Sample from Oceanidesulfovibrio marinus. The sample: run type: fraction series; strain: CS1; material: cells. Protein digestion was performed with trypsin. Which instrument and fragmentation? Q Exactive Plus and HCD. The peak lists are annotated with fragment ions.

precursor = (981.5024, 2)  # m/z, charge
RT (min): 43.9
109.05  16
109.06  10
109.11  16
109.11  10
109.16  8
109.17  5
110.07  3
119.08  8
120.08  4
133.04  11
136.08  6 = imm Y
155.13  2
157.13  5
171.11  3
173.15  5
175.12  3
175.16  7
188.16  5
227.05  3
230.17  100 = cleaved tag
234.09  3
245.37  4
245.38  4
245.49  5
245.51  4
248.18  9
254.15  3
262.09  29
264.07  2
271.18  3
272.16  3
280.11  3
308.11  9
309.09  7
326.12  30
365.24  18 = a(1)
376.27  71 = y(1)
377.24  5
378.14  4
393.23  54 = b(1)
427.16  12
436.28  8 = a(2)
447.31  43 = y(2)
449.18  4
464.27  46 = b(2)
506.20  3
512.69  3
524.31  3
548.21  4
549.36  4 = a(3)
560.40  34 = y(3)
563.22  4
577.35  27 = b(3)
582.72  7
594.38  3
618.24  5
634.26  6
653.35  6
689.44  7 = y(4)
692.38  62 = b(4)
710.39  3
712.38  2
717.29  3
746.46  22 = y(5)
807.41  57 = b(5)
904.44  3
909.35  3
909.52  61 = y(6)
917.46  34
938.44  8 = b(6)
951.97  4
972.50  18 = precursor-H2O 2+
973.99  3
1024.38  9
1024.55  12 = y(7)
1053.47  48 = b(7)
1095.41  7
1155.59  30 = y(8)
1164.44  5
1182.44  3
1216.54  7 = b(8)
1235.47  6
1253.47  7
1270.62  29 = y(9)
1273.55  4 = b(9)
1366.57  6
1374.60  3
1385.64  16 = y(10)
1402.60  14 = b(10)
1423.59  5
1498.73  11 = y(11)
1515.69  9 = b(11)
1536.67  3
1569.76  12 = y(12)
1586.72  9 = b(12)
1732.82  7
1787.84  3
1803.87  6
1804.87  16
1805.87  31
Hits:
#1 (tmt)-YALDDMDYGELAK(tmt) (confidence 99%)
Mods: a TMT 6/10/11-plex tag on the N-terminus and a TMT 6/10/11-plex tag on K13 | Mass error: +2.3 ppm | Share of listed intensity explained: 64% | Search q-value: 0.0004 | From protein: Bacterioferritin (DQK91_16975, A0A6P1ZEG7) | Cleavage: one end was not made by the enzyme | Stretches of unproven order: none